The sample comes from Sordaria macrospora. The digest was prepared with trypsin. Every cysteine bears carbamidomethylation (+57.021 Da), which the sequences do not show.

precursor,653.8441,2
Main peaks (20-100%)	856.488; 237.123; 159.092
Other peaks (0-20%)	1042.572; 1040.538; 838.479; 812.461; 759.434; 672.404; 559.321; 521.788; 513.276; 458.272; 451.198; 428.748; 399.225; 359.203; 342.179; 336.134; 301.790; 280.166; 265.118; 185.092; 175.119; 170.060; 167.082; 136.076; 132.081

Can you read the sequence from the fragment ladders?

Precursor: m/z 653.8441; charge: 2+; neutral mass: 1305.674 Da.

y fragments, read from the C-terminus, starting with one water and one proton (19.018):
y1 175.119: +156.101 = R
y3 359.203: +184.084 = a gap, perhaps P + S
y4 458.272: +99.069 = V
y5 559.321: +101.049 = T
y6 672.404: +113.083 = L/I
y7 759.434: +87.030 = S
y8 856.488: +97.054 = P
y9 1042.572: +186.084 = W
Remaining mass between the last y ion and MH+: 264.11 = a gap, perhaps T + Y

Starting from a proton (1.007), the b series reads from the N-terminus:
b2 265.118: +264.111 = a gap, perhaps T + Y
b3 451.198: +186.080 = W

These steps get as far as (264.111 Da)WPSLTV(184.084 Da)R, leaving the gaps open. Mass does not tell L from I, so L stands for either.

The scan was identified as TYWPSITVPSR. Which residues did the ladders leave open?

TY accounts for the 264.111 gap (calc. 264.111).
PS accounts for the 184.084 gap (calc. 184.085).
Total: 1305.672 Da calculated, 1305.674 Da from the precursor.

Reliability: firm, 99%
Fragment ions: immonium Y 136.076 | immonium W 159.092 | internal PS-H2O 167.082 | y(1) 175.119 | internal PS 185.092 | a(2) 237.123 | b(2) 265.118 | y(5) 2+ 280.166 | y(3)-NH3 342.179 | y(3) 359.203 | internal PSIT 399.225 | y(8) 2+ 428.748 | b(3) 451.198 | y(4) 458.272 | y(9)-NH3 2+ 513.276 | y(9) 2+ 521.788 | y(5) 559.321 | y(6) 672.404 | y(7) 759.434 | y(8)-H2O 838.479 | y(8) 856.488 | y(9) 1042.572